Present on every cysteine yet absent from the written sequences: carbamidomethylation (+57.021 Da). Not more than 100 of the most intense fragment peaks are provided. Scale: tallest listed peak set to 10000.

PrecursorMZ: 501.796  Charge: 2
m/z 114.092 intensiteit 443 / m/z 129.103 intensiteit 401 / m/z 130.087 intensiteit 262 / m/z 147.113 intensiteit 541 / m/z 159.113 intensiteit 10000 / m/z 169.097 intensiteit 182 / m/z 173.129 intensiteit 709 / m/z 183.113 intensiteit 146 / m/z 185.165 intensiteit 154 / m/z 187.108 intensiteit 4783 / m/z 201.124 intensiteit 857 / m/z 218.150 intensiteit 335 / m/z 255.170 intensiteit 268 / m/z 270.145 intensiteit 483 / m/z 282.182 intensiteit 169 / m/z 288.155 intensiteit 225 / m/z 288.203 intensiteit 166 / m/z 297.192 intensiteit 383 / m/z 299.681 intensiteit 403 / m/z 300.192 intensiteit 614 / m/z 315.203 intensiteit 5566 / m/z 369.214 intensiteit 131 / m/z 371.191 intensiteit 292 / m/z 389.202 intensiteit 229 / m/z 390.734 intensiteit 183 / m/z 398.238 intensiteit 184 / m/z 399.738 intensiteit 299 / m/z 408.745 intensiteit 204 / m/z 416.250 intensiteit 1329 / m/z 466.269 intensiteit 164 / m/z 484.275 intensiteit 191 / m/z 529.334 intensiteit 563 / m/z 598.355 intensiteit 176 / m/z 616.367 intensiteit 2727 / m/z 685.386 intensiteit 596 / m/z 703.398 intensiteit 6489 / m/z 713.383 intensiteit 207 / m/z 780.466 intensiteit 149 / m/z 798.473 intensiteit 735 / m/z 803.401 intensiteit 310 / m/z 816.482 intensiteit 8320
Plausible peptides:
1) SVLSSLTPAK: 99%
PTMs: none
Explained intensity: 93%
Bonds covered: 8 of 9
From protein: Metastasis-associated protein MTA1 (MTA1, Q13330)
Neutral mass: 1001.577 Da
Order taken from the database: S1-V2
Annotation: {"129.103": "y1-H2O", "130.087": "y1-NH3", "147.113": "y1", "159.113": "a2", "169.097": "b2-H2O", "187.108": "b2", "201.124": "y2-NH3", "218.150": "y2", "270.145": "int. TPA", "282.182": "b3-H2O", "288.155": "int. LSS", "297.192": "y3-H2O", "299.681": "y6-H2O^2", "300.192": "b3", "315.203": "y3", "369.214": "b4-H2O", "389.202": "int. SSLT", "398.238": "y4-H2O", "399.738": "y8-H2O^2", "408.745": "y8^2", "416.250": "y4", "529.334": "y5", "598.355": "y6-H2O", "616.367": "y6", "685.386": "y7-H2O", "703.398": "y7", "798.473": "y8-H2O", "816.482": "y8"}

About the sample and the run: The sample was prepared from Homo sapiens. Ions fragmented via HCD.